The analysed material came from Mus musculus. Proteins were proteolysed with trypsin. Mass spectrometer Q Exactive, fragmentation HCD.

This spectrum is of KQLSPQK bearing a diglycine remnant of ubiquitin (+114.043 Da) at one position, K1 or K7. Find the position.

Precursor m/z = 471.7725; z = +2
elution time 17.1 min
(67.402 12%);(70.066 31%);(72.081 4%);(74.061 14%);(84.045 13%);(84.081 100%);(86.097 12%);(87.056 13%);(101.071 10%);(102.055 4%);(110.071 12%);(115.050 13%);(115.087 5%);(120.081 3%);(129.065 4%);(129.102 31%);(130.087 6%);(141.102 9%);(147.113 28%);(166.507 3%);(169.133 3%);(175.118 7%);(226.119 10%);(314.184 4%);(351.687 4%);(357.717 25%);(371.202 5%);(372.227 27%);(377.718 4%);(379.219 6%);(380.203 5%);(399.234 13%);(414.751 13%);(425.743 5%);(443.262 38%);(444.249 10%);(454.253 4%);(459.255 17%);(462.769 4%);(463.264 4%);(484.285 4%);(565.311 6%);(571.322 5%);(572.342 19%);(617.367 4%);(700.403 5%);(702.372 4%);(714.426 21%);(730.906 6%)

The answer is K1, corresponding to K(+114.04)QLSPQK. The assignment to K1 agrees with y1+ at 147.113, y3+ at 372.227 and y5+ at 572.342, while the assignment to K7 does not.

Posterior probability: 0.99
Labelled peaks: Imm-P 70.066, Imm-Q-NH3 84.045, Imm-K-NH3 84.081, Imm-L/I 86.097, Imm-Q 101.071, y1-H2O+ 129.102, y1-NH3+ 130.087, y1+ 147.113, b2+ 371.202, y3+ 372.227, y4+ 459.255, prec-H2O++ 462.769, prec-NH3++ 463.264, b3+ 484.285, b4+ 571.322, y5+ 572.342, y6+ 700.403